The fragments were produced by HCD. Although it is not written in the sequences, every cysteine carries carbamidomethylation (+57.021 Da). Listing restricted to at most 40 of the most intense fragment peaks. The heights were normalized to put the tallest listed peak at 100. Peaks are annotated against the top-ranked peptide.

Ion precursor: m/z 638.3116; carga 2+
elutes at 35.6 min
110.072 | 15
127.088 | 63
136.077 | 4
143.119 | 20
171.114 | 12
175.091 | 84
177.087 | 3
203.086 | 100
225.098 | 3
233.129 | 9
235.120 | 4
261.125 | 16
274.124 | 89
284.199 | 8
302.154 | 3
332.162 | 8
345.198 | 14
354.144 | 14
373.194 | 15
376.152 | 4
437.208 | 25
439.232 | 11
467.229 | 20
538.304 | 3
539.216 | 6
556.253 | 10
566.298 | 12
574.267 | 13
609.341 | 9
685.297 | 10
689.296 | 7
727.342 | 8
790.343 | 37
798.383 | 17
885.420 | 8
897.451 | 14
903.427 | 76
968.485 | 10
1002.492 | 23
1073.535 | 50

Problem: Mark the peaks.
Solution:
177.087  y2 +AS
437.208  y4 +PY
574.267  y5 +H
689.296  y6 +D
790.343  y7 +T
903.427  y8 +L
1002.492  y9 +V
1073.535  y10 +A
203.086  b2 +AM
274.124  b3 +A
373.194  b4 +V
556.253  y5-H2O
885.420  y8-H2O
175.091  a2
345.198  a4
143.119  internal-AV-CO
171.114  internal-AV
233.129  internal-PY-CO
235.120  internal-HP
261.125  internal-PY
284.199  internal-AVL
302.154  internal-MAV
332.162  internal-PYA
354.144  internal-TDH
467.229  internal-LTDH
110.072  H immonium
136.077  Y immonium

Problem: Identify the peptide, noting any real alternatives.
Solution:
1) AMAVLTDHPYAS	secure, 99%